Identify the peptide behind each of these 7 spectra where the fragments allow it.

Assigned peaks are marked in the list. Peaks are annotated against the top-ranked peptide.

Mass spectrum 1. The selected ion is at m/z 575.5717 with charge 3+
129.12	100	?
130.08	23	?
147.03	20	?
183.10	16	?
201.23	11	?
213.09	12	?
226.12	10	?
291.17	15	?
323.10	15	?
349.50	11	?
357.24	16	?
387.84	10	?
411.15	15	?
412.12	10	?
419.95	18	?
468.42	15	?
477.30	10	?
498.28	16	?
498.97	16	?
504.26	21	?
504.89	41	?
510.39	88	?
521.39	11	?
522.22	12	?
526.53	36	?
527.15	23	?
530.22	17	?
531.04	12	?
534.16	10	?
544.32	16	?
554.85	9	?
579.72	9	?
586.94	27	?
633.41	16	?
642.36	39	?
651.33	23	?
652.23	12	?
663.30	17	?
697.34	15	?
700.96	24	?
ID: none found

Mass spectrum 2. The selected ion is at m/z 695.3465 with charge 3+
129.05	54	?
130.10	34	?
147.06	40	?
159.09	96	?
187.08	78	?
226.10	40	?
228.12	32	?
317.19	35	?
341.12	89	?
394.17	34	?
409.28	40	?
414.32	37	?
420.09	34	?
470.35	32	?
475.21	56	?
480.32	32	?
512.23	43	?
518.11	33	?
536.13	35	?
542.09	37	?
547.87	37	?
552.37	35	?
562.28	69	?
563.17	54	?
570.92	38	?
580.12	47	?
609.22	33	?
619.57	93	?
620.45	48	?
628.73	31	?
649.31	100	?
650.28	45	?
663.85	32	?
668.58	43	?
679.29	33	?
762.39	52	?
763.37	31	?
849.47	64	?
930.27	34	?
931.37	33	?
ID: unidentified

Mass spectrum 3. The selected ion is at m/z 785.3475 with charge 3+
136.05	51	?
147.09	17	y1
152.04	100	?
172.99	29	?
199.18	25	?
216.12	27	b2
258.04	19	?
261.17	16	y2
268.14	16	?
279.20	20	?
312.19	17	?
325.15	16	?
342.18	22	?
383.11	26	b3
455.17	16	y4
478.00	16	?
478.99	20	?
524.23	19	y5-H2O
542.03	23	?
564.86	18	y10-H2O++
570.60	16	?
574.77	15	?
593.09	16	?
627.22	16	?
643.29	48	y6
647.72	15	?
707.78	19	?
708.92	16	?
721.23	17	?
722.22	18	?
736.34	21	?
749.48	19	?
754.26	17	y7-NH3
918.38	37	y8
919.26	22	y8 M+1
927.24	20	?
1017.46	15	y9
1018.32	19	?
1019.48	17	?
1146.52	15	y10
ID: SQS[Phospho]PEDLSGVQEVFQTSGHNK (confidence 65%) / SQSPEDLS[Phospho]GVQEVFQTSGHNK (confidence 30%)
Positional isomers that this scan does not fully resolve.

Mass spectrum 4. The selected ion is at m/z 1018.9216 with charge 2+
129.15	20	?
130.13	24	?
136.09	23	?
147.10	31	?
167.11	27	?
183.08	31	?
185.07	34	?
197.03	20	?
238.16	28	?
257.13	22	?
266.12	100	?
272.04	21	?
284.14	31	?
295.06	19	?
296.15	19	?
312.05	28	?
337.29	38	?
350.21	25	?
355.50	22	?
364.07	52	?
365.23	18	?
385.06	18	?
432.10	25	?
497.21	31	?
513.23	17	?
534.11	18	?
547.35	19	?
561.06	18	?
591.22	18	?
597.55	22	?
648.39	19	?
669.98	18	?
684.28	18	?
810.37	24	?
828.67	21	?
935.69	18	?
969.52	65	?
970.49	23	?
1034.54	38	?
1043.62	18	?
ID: unknown

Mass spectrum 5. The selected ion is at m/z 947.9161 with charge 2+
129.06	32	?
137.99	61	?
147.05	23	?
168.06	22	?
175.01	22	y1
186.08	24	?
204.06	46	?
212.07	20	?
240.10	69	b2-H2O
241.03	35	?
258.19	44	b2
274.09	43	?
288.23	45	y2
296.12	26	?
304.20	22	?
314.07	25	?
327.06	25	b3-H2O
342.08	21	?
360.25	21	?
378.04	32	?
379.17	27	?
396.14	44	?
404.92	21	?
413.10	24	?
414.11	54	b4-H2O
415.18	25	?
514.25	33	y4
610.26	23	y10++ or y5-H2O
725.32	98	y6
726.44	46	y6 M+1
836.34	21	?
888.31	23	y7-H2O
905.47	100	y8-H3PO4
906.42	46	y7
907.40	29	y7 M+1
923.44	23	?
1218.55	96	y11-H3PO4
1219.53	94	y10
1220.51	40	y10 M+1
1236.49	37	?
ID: EQSSFPSEPT[Phospho]PNPELR (confidence 80%) / EQS[Phospho]SFPSEPTPNPELR (confidence 5%) / EQSSFPS[Phospho]EPTPNPELR (confidence 5%)
Positional isomers that this scan does not fully resolve.

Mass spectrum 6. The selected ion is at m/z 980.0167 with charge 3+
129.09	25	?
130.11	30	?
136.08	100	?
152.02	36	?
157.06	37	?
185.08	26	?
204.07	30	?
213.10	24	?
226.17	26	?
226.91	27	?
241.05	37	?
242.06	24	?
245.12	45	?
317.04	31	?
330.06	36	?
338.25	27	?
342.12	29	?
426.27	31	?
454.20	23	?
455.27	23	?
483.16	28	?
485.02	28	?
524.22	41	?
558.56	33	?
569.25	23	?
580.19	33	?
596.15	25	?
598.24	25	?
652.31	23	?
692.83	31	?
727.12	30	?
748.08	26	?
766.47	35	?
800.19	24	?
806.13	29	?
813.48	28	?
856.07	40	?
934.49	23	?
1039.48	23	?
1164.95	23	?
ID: no reliable match

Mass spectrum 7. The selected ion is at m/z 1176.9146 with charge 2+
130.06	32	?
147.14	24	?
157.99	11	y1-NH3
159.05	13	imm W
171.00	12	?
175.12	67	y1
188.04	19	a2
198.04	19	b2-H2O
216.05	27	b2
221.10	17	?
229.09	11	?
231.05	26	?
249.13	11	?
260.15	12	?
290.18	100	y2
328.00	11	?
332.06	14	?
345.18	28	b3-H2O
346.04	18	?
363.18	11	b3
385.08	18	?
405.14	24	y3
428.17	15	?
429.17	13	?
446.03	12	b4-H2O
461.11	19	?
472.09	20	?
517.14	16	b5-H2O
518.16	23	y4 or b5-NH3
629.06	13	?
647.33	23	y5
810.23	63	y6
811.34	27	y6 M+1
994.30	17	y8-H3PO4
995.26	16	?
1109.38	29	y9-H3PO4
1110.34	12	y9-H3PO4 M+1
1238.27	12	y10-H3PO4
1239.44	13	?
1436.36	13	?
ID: NTFTAWS[Phospho]EEDS[Phospho]DYEIDDR (confidence 60%) / NTFT[Phospho]AWSEEDS[Phospho]DYEIDDR (confidence 35%)
Positional isomers that this scan does not fully resolve.

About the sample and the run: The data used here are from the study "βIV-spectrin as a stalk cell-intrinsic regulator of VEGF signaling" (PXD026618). The sample was prepared from Mus musculus. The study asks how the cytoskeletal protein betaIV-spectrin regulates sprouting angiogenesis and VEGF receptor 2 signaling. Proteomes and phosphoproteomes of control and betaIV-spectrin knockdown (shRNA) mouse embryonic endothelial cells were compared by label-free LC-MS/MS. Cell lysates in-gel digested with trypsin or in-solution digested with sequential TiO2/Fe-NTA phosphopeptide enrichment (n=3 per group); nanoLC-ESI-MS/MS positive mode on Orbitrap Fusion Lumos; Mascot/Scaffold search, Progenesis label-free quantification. Spectrometer: Orbitrap Fusion Lumos. Fragments were measured at unit resolution, so match them within 0.5 m/z.